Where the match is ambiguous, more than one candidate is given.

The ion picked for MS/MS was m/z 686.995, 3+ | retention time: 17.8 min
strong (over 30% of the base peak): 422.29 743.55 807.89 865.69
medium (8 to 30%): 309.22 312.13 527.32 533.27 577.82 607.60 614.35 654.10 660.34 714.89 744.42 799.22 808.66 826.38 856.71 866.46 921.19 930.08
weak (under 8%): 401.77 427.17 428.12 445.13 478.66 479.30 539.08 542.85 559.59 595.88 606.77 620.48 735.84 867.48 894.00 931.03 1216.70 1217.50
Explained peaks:
309.22 y5++
422.29 y7++ +PE
542.85 y9++ +KI
606.77 y10++ +Q
714.89 y12++ +SE
743.55 y13++ +G
539.08 y14+++ +E
865.69 y15++ +D
930.08 y16++ +E
620.48 y16+++
654.10 y17+++ +T
1216.70 b11
826.38 y7-NH3
921.19 y16-H2O++
312.13 b3-H2O
807.89 y14++ or b15++
856.71 y15-H2O++ or b16-NH3++
Candidates, best first:
#1 [+27.9949]-ATEDEGSEQKIPEATNRR | 0.80
#2 AT[+27.9949]EDEGSEQKIPEATNRR | 0.05
#3 something else | 0.15
These differ only in where the modification sits.
From protein: Antithrombin-III (SERPINC1, P01008); Measured neutral mass: 2057.963 Da

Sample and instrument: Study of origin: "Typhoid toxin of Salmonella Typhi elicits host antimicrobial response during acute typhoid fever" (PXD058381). Source species: Homo sapiens. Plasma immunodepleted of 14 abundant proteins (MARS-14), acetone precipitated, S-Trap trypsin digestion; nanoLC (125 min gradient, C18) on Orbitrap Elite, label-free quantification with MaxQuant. Recorded for this sample: material: blood plasma, immunodepleted of 14 abundant proteins. Proteolysis: trypsin. Instrument: LTQ Orbitrap Elite; fragmentation: CID. Fragment m/z values are accurate only to about 0.5.